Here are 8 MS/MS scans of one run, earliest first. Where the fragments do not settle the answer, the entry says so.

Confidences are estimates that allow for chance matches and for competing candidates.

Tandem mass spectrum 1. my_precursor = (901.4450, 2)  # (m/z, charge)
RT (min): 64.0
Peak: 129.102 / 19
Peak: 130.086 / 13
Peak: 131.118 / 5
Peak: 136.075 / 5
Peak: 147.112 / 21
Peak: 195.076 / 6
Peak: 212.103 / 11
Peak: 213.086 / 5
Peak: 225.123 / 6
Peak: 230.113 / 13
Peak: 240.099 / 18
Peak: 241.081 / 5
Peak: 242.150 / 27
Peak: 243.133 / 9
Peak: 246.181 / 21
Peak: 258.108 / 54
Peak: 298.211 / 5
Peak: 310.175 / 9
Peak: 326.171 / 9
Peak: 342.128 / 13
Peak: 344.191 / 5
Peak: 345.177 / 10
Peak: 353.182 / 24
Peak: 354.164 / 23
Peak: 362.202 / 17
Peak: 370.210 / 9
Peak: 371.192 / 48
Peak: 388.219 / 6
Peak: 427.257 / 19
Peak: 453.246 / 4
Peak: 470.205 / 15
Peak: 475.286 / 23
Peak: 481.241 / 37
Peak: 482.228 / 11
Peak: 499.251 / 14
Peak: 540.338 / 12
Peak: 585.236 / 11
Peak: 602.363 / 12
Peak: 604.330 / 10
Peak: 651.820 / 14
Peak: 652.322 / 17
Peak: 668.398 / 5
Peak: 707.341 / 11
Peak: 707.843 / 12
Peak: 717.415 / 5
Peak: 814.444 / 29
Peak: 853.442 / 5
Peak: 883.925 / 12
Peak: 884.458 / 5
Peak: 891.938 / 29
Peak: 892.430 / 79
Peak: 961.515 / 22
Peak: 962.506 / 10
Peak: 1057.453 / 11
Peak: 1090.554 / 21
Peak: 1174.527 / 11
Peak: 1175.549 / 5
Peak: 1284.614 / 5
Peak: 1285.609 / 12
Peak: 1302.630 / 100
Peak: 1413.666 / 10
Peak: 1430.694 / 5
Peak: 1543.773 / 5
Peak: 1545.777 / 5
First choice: QELQPDEFPDRAEVK with an M+1 precursor
Posterior probability: 99%
Bond coverage: 9 of 14
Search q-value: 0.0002
From protein: Thypedin (NEMVEDRAFT_v1g238389, A7RHW3)
Measured neutral mass: 1800.875 Da (M+1 peak)
Stretches of unproven order: Q1-E2, P5-D6, P9-D10, R11-E13
Identified fragments:
mz,ion
1302.630,y11+
892.430,parent-NH3++
258.108,b2+
371.192,b3+
481.241,b4-H2O+
814.444,y7+
891.938,parent-H2O++
242.150,LQ internal
353.182,b3-H2O+
354.164,b3-NH3+
961.515,y8+
1090.554,y9+
147.112,y1+
246.181,y2+
129.102,y1-H2O+
240.099,b2-H2O+
652.322,y11++ iso1
499.251,b4+
651.820,y11++
130.086,y1-NH3+
342.128,PDE internal
230.113,a2+
707.843,y12-NH3++ iso1
602.363,y5+
1285.609,y11-NH3+
707.341,y12-NH3++
482.228,b4-NH3+
1413.666,y12-NH3+
243.133,EL internal
225.123,EL-H2O internal
213.086,PD internal
241.081,b2-NH3+
1284.614,y11-H2O+
1543.773,y13+
1430.694,y12+

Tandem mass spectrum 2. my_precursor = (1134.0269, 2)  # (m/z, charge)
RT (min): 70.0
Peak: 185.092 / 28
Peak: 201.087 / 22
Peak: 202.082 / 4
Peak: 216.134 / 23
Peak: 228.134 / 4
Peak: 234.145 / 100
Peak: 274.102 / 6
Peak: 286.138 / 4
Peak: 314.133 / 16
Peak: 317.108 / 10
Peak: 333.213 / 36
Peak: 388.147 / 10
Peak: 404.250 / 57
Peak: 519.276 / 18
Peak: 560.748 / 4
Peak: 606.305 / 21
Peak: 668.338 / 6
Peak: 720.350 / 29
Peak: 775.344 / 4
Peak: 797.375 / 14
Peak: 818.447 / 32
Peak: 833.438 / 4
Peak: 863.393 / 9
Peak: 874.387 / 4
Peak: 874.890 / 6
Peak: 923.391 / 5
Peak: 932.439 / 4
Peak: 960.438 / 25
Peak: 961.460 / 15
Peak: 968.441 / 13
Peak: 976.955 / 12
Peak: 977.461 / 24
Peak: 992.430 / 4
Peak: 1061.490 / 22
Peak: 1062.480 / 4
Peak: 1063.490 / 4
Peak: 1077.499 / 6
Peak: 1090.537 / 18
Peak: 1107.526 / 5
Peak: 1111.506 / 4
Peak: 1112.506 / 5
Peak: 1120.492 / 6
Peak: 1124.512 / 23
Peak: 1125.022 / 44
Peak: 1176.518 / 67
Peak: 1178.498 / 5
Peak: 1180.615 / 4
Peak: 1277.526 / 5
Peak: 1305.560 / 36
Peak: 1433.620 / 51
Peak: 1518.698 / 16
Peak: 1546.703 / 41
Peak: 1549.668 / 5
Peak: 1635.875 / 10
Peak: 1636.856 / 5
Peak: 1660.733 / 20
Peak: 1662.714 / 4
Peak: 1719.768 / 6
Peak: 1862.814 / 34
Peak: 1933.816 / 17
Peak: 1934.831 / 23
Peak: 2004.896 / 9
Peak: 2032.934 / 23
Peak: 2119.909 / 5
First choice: (carb)-AAEPTREYTDEQLNSDAVSK
Posterior probability: 75%
Next best: another sequence or form (25%)
Measured neutral mass: 2266.039 Da
Identified fragments:
mz,ion
234.145,y2+
404.250,y4+
1125.022,parent-H2O++
333.213,y3+
720.350,y7+
977.461,y17++ iso1
216.134,y2-H2O+
1934.831,b17+
606.305,y6+
1090.537,y10+
519.276,y5+
968.441,y17-NH3++
976.955,y17++
317.108,NSD internal
388.147,NSDA internal
874.890,b15++
274.102,SDA internal
923.391,b16-H2O++
833.438,y8+
1063.490,b9+ iso1
1062.480,b9+
286.138,DAV internal

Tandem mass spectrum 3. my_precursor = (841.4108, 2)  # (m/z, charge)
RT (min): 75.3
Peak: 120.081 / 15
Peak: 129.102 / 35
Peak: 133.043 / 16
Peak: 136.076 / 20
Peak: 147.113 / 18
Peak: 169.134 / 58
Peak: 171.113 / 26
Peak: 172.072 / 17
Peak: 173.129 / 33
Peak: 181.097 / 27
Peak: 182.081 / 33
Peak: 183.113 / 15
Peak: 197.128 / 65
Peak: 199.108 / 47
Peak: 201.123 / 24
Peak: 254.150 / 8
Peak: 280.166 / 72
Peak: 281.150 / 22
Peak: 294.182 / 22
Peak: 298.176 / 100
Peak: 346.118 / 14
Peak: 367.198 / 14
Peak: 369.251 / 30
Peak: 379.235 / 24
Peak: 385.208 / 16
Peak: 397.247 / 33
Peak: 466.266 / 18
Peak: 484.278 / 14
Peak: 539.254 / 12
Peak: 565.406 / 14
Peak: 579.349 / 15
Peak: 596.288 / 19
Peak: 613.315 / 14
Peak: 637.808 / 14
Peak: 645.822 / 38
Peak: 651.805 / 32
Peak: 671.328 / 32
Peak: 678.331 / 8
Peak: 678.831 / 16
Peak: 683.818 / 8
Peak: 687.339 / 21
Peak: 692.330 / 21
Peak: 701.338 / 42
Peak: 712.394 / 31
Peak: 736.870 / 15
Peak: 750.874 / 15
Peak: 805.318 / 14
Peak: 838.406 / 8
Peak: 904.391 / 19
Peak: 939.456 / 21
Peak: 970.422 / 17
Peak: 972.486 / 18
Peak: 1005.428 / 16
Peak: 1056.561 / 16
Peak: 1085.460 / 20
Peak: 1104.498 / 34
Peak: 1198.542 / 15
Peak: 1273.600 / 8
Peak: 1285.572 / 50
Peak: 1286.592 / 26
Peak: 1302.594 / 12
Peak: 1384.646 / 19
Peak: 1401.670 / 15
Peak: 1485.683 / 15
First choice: VPTVSIDKTDGC(cam)QVY
Posterior probability: 99%
Precursor error: +2.5 ppm
Bond coverage: 10 of 14
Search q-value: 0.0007
From protein: Adenylyl cyclase-associated protein (NEMVEDRAFT_v1g161560, A7RQH5)
Measured neutral mass: 1680.807 Da
Cleavage: one end was not made by the enzyme
Stretches of unproven order: V1-P2, K8-D10, G11-C12
Identified fragments:
mz,ion
298.176,b3+
280.166,b3-H2O+
197.128,b2+
169.134,a2+
1285.572,y11+
199.108,PT internal
701.338,b13++
173.129,TV-CO internal
397.247,b4+
182.081,y1+
712.394,b7+
369.251,a4+
181.097,PT-H2O internal
171.113,PT-CO internal
379.235,b4-H2O+
201.123,TV internal
281.150,y2+
692.330,b13-H2O++
1085.460,y9+
136.076,Imm-Y
1384.646,y12+
466.266,b5-H2O+
970.422,y8+
1056.561,b10+
133.043,Imm-C(cam)
385.208,PTVS internal
1485.683,y13+
750.874,b14++
1198.542,y10+
579.349,b6-H2O+
183.113,TV-H2O internal
1401.670,b13+
484.278,b5+
346.118,GC(cam)Q internal
683.818,y12-H2O++
1273.600,b12+

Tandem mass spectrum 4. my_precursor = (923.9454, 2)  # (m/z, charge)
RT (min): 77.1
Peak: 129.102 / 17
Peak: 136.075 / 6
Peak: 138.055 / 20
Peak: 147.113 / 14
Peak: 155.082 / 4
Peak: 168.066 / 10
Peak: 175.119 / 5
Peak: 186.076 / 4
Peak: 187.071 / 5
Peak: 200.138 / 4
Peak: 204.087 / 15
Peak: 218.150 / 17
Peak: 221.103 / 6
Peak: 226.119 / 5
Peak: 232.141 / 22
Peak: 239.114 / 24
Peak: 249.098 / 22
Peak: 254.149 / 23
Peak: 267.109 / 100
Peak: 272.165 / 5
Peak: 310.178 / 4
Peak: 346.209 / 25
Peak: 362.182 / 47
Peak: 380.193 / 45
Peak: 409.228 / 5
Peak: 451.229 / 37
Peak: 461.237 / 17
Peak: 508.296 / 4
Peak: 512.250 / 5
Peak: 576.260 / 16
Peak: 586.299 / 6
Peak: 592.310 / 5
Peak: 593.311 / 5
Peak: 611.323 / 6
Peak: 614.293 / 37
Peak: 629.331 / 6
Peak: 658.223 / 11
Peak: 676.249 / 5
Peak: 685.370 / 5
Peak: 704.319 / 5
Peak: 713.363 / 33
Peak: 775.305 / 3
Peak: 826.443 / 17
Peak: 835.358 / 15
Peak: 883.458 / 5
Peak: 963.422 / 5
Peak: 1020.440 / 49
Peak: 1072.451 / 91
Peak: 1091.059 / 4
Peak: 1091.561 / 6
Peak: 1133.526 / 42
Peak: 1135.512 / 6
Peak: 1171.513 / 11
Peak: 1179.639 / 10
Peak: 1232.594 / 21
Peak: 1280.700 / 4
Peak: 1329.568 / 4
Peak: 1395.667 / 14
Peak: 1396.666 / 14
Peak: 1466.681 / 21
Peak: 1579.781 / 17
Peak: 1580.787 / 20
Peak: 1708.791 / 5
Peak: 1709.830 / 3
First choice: HEIAYVLGQMQDDGAAK with an M+1 precursor
Posterior probability: 99%
Bond coverage: 14 of 16
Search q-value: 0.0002
From protein: Deoxyhypusine hydroxylase (NEMVEDRAFT_v1g167688, A7S8F4)
Measured neutral mass: 1845.876 Da (M+1 peak)
Stretches of unproven order: H1-E2, G14-A15
Identified fragments:
mz,ion
267.109,b2+
1020.440,y10+
362.182,b3-H2O+
380.193,b3+
1133.526,y11+
451.229,b4+
614.293,b5+
713.363,b6+
346.209,y4+
239.114,a2+
249.098,b2-H2O+
1466.681,y14+
1232.594,y12+
1580.787,y15+ iso1
826.443,b7+
1579.781,y15+
129.102,y1-H2O+
461.237,y5+
218.150,y2+
576.260,y6+
835.358,y8+
1396.666,y13+ iso1
1395.667,y13+
147.113,y1+
586.299,a5+
136.075,Imm-Y
704.319,y7+
963.422,y9+
272.165,y3-NH3+
883.458,b8+
685.370,a6+
200.138,y2-H2O+

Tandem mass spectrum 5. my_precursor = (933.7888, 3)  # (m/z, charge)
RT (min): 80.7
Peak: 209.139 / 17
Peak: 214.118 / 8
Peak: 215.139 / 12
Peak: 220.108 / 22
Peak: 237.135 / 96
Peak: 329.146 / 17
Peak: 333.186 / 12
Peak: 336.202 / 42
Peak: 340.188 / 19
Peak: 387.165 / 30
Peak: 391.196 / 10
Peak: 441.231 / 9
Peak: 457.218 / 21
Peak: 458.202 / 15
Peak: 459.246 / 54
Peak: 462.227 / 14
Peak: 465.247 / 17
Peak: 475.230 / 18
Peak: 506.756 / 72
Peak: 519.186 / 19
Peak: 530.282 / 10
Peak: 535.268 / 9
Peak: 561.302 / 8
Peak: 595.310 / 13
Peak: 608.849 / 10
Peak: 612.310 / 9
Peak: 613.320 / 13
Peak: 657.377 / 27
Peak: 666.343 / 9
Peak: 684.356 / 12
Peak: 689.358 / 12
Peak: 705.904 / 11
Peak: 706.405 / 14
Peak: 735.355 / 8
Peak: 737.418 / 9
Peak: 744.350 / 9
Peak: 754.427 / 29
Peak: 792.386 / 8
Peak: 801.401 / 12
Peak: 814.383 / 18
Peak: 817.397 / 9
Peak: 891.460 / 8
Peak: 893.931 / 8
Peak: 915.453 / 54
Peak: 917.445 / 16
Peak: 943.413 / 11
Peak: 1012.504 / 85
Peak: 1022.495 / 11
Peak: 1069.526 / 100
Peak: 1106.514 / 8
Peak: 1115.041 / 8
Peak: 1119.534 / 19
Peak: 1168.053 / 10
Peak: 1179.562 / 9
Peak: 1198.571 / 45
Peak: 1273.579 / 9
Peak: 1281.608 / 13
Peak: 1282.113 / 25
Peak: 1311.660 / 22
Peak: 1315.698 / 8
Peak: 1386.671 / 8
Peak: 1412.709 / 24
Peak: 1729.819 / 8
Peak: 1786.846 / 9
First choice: VHVEFSDEKDSITLEGPPEQVESAR with an M+1 precursor
Posterior probability: 99%
Bond coverage: 17 of 24
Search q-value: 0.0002
From protein: K Homology domain-containing protein (NEMVEDRAFT_v1g211503, A7SFJ6)
Measured neutral mass: 2798.345 Da (M+1 peak)
Stretches of unproven order: V1-H2, S6-D7, K9-S11, P18-E19, S23-R25
Identified fragments:
mz,ion
1069.526,y10+
237.135,b2+
1012.504,y9+
506.756,y9++
915.453,y8+
1198.571,y11+
336.202,b3+
1282.113,y23++ iso1
1412.709,y13+
1311.660,y12+
1119.534,b20++
814.383,b7+
209.139,a2+
465.247,b4+
462.227,y4+
1281.608,y23++
333.186,y3+
215.139,IT internal
689.358,y6+
943.413,b8+
744.350,b13++
1273.579,b11+
612.310,b5+
535.268,y10++
1786.846,b16+
1386.671,b12+
561.302,y5+
735.355,b13-H2O++
792.386,b14-NH3++
893.931,b16++
1729.819,b15+

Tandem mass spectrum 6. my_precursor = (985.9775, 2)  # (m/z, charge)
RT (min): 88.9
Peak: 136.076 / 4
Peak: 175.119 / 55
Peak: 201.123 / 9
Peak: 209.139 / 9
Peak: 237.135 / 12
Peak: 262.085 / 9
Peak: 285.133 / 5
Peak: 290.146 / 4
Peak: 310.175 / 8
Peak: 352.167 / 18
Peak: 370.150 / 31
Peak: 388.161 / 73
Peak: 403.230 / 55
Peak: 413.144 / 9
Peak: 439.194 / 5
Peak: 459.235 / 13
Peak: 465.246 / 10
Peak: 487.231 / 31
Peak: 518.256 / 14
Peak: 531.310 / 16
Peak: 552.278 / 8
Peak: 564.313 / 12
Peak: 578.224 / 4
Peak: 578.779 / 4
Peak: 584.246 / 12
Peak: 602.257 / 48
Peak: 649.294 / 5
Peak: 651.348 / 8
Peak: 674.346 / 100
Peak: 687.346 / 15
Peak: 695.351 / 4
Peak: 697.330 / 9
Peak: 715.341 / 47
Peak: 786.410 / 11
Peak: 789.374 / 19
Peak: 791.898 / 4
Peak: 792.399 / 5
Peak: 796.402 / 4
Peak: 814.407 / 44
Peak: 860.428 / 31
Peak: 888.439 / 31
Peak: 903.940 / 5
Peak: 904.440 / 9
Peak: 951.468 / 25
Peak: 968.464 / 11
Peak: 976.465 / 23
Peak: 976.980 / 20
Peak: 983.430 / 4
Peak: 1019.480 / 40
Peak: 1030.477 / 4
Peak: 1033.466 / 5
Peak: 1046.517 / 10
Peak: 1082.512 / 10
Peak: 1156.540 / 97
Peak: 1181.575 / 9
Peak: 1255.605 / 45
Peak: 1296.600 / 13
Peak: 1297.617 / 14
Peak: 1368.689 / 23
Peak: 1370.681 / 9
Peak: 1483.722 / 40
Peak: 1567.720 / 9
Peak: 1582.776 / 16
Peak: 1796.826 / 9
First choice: YSHVDLVHMVDGVDIDR with an M+1 precursor
Posterior probability: 99%
Bond coverage: 15 of 16
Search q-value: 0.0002
From protein: serine--tRNA ligase (NEMVEDRAFT_v1g239510, A7RN37)
Measured neutral mass: 1969.940 Da (M+1 peak)
Stretches of unproven order: G12-V13
Identified fragments:
mz,ion
674.346,y6+
1156.540,y10+
388.161,b3+
175.119,y1+
403.230,y3+
602.257,b5+
715.341,b6+
1255.605,y11+
814.407,b7+
1483.722,y13+
1019.480,y9+
860.428,y15++
888.439,y8+
487.231,b4+
370.150,b3-H2O+
951.468,b8+
976.465,parent-H2O++
1368.689,y12+
789.374,y7+
1582.776,y14+
687.346,a6+
518.256,y4+
459.235,a4+
1296.600,b11+
237.135,HV internal
584.246,b5-H2O+
786.410,a7+
1082.512,b9+
465.246,HVDL internal
209.139,HV-CO internal
904.440,y16++ iso1
697.330,b6-H2O+
1181.575,b10+
1567.720,b14+
903.940,y16++
439.194,SHVD internal
792.399,y14++ iso1
290.146,y2+
796.402,b7-H2O+
136.076,Imm-Y
578.779,y10++
791.898,y14++

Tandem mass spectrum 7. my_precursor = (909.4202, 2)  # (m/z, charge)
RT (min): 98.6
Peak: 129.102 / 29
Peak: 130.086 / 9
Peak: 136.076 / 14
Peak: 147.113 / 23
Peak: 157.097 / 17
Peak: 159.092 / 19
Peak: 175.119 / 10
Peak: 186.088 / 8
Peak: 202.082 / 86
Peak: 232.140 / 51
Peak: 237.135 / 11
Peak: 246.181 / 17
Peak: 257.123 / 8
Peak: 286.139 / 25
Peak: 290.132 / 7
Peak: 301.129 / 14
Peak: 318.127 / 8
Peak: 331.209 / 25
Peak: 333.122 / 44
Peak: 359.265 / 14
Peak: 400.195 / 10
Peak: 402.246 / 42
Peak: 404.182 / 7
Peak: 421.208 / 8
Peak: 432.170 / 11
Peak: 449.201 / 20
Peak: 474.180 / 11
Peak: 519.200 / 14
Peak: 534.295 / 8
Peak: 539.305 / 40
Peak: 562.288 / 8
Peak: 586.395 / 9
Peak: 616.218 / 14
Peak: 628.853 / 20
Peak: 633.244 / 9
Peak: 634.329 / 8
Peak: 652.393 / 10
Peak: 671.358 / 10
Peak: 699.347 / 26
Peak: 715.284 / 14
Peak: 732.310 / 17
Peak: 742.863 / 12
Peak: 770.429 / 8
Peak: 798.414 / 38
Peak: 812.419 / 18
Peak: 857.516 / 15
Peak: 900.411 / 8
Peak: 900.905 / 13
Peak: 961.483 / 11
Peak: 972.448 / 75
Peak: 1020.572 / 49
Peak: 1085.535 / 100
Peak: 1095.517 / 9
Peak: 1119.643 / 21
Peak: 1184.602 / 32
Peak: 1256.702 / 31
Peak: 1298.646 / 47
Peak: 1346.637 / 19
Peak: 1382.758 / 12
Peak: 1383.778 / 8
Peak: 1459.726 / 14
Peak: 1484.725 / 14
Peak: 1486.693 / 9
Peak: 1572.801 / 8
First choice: SNMWNVIC(cam)C(cam)IHAVGR with an M+1 precursor
Posterior probability: 99%
Bond coverage: 13 of 14
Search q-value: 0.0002
From protein: Calponin-homology (CH) domain-containing protein (NEMVEDRAFT_v1g88915, A7RPB8)
Measured neutral mass: 1816.826 Da (M+1 peak)
Stretches of unproven order: S1-N2
Identified fragments:
mz,ion
1085.535,y9+
202.082,b2+
972.448,y8+
232.140,y2+
1298.646,y11+
333.122,b3+
402.246,y4+
539.305,y5+
1184.602,y10+
129.102,VG-CO internal
331.209,y3+
159.092,Imm-W
812.419,y7+
157.097,VG internal
732.310,b6+
1484.725,y12+
301.129,WN internal
616.218,b5-NH3+
715.284,b6-NH3+
519.200,b4+
900.905,parent-NH3++ iso1
742.863,y12++
432.170,NMW internal
652.393,y6+
400.195,WNV internal
175.119,y1+
633.244,b5+
900.411,parent-NH3++
318.127,MW internal
290.132,MW-CO internal

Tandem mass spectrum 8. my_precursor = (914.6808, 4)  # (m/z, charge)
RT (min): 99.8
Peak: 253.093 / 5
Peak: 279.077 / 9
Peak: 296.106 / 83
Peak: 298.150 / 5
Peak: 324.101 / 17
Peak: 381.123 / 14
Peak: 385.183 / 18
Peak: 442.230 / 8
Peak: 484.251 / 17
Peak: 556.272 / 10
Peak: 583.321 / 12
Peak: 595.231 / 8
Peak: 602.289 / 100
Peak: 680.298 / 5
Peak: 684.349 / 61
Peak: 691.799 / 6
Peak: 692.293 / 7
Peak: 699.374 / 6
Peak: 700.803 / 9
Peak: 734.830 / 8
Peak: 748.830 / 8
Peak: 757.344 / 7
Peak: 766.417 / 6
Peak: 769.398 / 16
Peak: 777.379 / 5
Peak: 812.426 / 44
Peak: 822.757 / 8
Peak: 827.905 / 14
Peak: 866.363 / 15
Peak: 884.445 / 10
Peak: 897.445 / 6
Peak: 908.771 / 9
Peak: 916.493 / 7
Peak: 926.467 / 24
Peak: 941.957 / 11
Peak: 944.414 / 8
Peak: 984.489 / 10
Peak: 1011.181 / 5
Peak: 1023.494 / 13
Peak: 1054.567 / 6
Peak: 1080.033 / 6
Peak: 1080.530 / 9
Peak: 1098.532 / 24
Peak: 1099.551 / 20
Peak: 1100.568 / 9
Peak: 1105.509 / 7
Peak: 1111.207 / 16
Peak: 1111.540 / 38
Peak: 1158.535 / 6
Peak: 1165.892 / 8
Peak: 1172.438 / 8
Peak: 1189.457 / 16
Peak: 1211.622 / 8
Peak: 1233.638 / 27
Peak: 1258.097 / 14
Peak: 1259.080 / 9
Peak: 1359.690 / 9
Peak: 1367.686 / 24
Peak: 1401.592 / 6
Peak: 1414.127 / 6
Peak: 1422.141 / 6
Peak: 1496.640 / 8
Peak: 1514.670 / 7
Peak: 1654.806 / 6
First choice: C(cam)YGEDVNVHDPPLLYDITADPSEKNPIPSGDAR with an M+1 precursor
Posterior probability: 99%
Bond coverage: 15 of 32
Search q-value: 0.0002
From protein: Sulfatase N-terminal domain-containing protein (NEMVEDRAFT_v1g215719, A7SQ82)
Measured neutral mass: 3654.694 Da (M+1 peak)
Stretches of unproven order: C1-Y2, E4-D10, A19-D20, P21-E23, P26-I27, P28-R33
Identified fragments:
mz,ion
602.289,y6+
296.106,a2+
684.349,y13++
812.426,y8+
1111.540,y31+++ iso1
1233.638,y23++
1367.686,y13+
926.467,y9+
324.101,b2+
1111.207,y31+++
1189.457,b10+
827.905,y16++
381.123,b3+
1023.494,y19++
941.957,y18++
884.445,y17++
556.272,PSEKN internal
1080.530,y20++ iso1
442.230,PSEK internal
1172.438,b10-NH3+
748.830,b13++
1496.640,b13+
595.231,b10++
822.757,y23+++
944.414,b16++
692.293,b12++
1422.141,b25++
1080.033,y20++
699.374,PPLLYD internal
1054.567,y10+
1654.806,y16+
253.093,HD internal
777.379,y15++

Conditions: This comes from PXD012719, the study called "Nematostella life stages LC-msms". Species sampled: Nematostella vectensis. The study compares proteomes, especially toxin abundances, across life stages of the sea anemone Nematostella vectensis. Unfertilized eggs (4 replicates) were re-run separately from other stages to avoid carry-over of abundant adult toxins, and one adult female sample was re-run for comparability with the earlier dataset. Proteolysis: trypsin. The instrument in this experiment was Q Exactive; ions were fragmented by HCD.